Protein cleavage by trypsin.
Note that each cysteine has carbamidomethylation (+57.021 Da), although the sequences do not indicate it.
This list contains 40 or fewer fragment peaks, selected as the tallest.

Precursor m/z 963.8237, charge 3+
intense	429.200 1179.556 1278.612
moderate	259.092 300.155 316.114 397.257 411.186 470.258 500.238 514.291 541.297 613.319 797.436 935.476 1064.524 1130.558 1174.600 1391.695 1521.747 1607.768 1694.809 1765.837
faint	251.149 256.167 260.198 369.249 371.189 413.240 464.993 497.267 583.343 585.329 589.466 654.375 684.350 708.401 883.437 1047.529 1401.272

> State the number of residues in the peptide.
Peptide length = 26 residues.

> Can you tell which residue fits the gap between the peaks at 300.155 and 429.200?
The match is glutamate (E): gap 129.045, residue mass 129.043.

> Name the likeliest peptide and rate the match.
* LGEEIALALDVASSELVDENFNYHLK, almost certain

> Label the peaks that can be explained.
- y9, 1179.556
- y10, 1278.612
- b4, 429.200
- y14, 1694.809
- b6, 613.319
- b3, 300.155
- y3, 397.257
- y13, 1607.768
- y11, 1391.695
- y15, 1765.837
- int. GEE, 316.114
- y7, 935.476
- y21++, 1174.600
- y8, 1064.524
- int. EE, 259.092
- b8, 797.436
- y20-NH3++, 1130.558
- b4-H2O, 411.186
- int. LALD, 413.240
- y15++, 883.437
- b7-H2O, 708.401
- int. HL, 251.149
- int. IALA, 369.249
- a6, 585.329
- int. ALA, 256.167
- y2, 260.198

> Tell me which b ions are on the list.
b3, b4, b6 and b8.

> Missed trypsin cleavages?
Count: 0.

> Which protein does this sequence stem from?
Enolase (eno, P48285, Helicobacter pylori), residues 233 to 258.